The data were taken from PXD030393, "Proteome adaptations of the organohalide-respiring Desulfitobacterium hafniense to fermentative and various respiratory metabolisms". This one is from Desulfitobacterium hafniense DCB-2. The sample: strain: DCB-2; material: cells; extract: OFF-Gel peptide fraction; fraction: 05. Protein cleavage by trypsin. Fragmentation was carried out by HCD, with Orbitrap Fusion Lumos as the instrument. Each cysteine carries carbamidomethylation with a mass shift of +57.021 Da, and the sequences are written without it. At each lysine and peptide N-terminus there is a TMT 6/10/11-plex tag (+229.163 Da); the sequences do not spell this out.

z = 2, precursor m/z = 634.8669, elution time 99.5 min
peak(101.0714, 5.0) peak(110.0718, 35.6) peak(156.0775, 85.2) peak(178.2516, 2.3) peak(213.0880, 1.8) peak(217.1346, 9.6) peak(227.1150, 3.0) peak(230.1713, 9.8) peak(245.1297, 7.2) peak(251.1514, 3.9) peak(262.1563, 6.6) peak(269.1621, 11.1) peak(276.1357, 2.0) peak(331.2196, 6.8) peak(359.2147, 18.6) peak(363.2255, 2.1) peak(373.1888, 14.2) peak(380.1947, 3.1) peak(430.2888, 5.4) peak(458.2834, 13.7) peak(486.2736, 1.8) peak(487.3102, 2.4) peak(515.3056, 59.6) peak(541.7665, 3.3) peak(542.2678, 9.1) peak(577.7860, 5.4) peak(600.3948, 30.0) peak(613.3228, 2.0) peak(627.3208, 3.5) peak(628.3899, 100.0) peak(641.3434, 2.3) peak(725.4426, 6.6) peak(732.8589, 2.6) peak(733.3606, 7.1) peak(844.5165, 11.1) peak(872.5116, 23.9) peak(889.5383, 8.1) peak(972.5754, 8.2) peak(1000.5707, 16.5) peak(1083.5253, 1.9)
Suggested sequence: EVGLPFQIH
How sure: 0.99
Other contenders: none found
Elemental formula: C57[13C]4H94N13[15N]O15 | Monoisotopic mass: 1267.7128 Da | Mass error: +5.1 ppm | Explained intensity: 89% | Bond coverage: 8 of 8 | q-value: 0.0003 | Specificity: one end was not made by the enzyme | Stretches of unproven order: none
Ions assigned:
peak(101.0714, 5.0)[immonium Q] peak(110.0718, 35.6)[immonium H] peak(156.0775, 85.2)[y1+] peak(178.2516, 2.3)[unknown] peak(213.0880, 1.8)[unknown] peak(217.1346, 9.6)[int(PF-CO)] peak(227.1150, 3.0)[unknown] peak(230.1713, 9.8)[tag ion] peak(245.1297, 7.2)[int(PF)] peak(251.1514, 3.9)[y2-H2O+] peak(262.1563, 6.6)[unknown] peak(269.1621, 11.1)[y2+] peak(276.1357, 2.0)[int(FQ)] peak(331.2196, 6.8)[a1+] peak(359.2147, 18.6)[b1+] peak(363.2255, 2.1)[unknown] peak(373.1888, 14.2)[int(PFQ)] peak(380.1947, 3.1)[y3-NH3+] peak(430.2888, 5.4)[a2+] peak(458.2834, 13.7)[b2+] peak(486.2736, 1.8)[int(LPFQ)] peak(487.3102, 2.4)[a3+] peak(515.3056, 59.6)[b3+] peak(541.7665, 3.3)[unknown] peak(542.2678, 9.1)[unknown] peak(577.7860, 5.4)[unknown] peak(600.3948, 30.0)[a4+] peak(613.3228, 2.0)[unknown] peak(627.3208, 3.5)[unknown] peak(628.3899, 100.0)[b4+] peak(641.3434, 2.3)[y5+] peak(725.4426, 6.6)[b5+] peak(732.8589, 2.6)[unknown] peak(733.3606, 7.1)[unknown] peak(844.5165, 11.1)[a6+] peak(872.5116, 23.9)[b6+] peak(889.5383, 8.1)[unknown] peak(972.5754, 8.2)[a7+] peak(1000.5707, 16.5)[b7+] peak(1083.5253, 1.9)[unknown]